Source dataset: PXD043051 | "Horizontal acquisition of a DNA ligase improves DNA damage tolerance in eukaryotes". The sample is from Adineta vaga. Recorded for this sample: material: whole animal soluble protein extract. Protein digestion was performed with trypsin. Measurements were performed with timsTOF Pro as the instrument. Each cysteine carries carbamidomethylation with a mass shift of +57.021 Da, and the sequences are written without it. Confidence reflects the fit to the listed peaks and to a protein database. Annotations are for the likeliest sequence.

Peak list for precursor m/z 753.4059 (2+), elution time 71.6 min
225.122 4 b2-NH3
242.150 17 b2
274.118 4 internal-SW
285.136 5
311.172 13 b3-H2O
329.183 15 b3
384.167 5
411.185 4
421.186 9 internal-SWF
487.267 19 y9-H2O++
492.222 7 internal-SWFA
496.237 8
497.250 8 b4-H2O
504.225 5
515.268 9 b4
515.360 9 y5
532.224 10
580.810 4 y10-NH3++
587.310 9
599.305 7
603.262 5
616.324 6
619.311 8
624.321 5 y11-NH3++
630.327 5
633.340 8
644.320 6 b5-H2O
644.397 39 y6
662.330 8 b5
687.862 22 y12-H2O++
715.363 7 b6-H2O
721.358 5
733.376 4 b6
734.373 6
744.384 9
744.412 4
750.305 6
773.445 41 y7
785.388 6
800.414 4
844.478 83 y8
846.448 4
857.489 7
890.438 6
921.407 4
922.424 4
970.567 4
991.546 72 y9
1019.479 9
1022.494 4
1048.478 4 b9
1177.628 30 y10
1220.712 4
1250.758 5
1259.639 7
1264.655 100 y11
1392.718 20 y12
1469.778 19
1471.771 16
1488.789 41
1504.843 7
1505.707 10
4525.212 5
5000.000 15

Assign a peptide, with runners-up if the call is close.
LQSWFAEEGLVVK
Estimated probability: 99%
Other candidates: none found

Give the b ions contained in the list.
b2, b3, b4, b5, b6 and b9.

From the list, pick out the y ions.
y5, y6, y7, y8, y9, y10, y11 and y12.

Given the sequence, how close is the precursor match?
The theoretical m/z is 753.4036, which gives an error of +3.1 ppm.

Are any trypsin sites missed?
None present.